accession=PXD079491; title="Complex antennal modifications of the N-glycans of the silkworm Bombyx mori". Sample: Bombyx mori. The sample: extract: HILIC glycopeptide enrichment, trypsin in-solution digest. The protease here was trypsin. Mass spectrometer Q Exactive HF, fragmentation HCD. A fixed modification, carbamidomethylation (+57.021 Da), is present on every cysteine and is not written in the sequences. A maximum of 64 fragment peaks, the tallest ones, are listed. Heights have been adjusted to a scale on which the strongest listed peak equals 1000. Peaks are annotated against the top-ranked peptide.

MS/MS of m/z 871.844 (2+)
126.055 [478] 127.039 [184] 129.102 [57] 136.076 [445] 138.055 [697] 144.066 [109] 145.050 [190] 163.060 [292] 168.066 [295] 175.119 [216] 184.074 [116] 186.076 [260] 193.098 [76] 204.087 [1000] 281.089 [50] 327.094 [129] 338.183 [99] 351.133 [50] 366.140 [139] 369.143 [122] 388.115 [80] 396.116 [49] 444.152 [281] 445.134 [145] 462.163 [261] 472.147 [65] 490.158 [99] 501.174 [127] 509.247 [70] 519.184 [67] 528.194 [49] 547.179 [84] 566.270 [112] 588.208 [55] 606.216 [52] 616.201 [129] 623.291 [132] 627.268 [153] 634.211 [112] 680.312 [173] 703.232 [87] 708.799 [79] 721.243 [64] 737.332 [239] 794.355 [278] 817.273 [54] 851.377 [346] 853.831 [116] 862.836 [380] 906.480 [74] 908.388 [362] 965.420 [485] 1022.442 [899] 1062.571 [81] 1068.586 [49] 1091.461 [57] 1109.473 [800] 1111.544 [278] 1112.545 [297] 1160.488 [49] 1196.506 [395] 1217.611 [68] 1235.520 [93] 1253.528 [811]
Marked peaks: 175.119 y1 +R, 338.183 y2 +Y, 509.247 y4 +GN, 566.270 y5 +G, 623.291 y6 +G, 680.312 y7 +G, 737.332 y8 +G, 794.355 y9 +G, 851.377 y10 +G, 965.420 y12 +GG, 1022.442 y13 +G, 1109.473 y14 +S, 1196.506 y15 +S, 1253.528 y16 +G, 627.268 y16^2+, 708.799 y17^2+ +Y, 327.094 b4, 490.158 b5 +Y, 547.179 b6 +G, 634.211 b7 +S, 721.243 b8 +S, 1091.461 y14-H2O, 1235.520 y16-H2O, 472.147 b5-H2O, 616.201 b7-H2O, 703.232 b8-H2O, 817.273 b10-H2O, 462.163 a5, 519.184 a6, 606.216 a7, 862.836 precursor-H2O^2+, 136.076 imm Y
Likeliest peptide: N(-17.03)GDGYGSSGGGGGGGGGGNYR
Posterior probability: 70%
Observed mass: 1741.673 Da